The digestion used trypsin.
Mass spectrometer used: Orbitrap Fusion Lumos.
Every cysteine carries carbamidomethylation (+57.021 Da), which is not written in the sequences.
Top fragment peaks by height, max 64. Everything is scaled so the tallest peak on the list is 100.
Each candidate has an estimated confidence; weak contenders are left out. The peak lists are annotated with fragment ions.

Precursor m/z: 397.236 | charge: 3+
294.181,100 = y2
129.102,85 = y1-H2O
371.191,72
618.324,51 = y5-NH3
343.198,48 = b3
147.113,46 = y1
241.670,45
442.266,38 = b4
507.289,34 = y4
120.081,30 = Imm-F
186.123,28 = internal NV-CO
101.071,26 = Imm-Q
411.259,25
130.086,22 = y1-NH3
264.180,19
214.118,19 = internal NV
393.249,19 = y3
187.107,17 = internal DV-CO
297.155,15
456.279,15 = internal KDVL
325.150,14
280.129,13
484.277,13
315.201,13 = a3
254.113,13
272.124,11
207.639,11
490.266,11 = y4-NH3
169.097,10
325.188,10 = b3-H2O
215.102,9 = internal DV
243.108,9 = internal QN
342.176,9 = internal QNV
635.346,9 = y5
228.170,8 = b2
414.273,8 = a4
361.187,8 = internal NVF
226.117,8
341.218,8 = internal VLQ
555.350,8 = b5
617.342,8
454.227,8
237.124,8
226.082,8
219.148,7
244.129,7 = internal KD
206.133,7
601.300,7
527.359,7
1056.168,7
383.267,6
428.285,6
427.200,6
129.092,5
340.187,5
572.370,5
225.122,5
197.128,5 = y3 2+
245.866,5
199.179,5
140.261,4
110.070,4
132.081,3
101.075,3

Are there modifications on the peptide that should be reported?
No.

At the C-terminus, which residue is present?
K = lysine.

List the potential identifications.
VKDVLQNVFK [0.99]